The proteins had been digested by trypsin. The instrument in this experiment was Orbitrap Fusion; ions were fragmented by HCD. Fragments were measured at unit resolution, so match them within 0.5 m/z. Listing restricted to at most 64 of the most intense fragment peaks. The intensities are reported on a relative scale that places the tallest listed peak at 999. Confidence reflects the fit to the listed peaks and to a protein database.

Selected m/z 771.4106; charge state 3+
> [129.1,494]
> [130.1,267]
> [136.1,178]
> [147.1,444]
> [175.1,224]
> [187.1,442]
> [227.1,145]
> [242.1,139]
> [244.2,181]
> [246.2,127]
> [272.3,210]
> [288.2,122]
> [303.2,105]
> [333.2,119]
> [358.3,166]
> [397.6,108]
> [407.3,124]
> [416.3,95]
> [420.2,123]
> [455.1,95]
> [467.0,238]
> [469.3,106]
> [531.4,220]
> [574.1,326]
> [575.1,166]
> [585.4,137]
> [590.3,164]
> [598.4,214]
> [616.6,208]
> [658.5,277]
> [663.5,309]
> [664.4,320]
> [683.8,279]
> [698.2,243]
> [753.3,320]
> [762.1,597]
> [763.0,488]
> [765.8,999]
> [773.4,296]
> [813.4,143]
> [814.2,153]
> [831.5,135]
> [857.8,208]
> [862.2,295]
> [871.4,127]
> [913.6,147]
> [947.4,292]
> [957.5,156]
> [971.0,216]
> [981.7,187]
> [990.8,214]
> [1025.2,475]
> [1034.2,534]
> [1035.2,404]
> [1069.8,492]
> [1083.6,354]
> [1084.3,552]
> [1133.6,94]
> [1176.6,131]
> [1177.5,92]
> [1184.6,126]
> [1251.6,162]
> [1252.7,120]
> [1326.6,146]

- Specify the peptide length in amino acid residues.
  Length: 21 residues.

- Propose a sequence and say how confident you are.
  SRKPEPVQTLDEARDGISSVK
Confidence: high, 99%

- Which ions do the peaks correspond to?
  y1-H2O at 129.1; y1 at 147.1; b2-NH3 at 227.1; b2 at 244.2; y2 at 246.2; y3 at 333.2; y4 at 420.2; y9++ at 467.0; b4 at 469.3; y10++ at 531.4; y6 at 590.3; b5 at 598.4; parent-H2O+++ at 765.8; y16++ at 857.8; b15++ at 862.2; y17-H2O++ at 913.6; b17++ at 947.4; y18++ at 971.0; b18-H2O++ at 981.7; b18++ at 990.8; b19-H2O++ at 1025.2; b19++ at 1034.2; b20++ at 1083.6; y11 at 1176.6; y11 isotope at 1177.5; b11 at 1251.6; b11 isotope at 1252.7

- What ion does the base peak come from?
  m/z: 765.8 | Ion: parent-H2O+++ | Description: the whole peptide after loss of water

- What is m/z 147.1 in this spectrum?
  You are looking at y1 at m/z 147.1, which corresponds to the last residue (K), charge 1+.

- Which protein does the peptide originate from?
  WD repeat domain-containing protein 83 (Wdr83, Q9DAJ4), residues 140 to 160.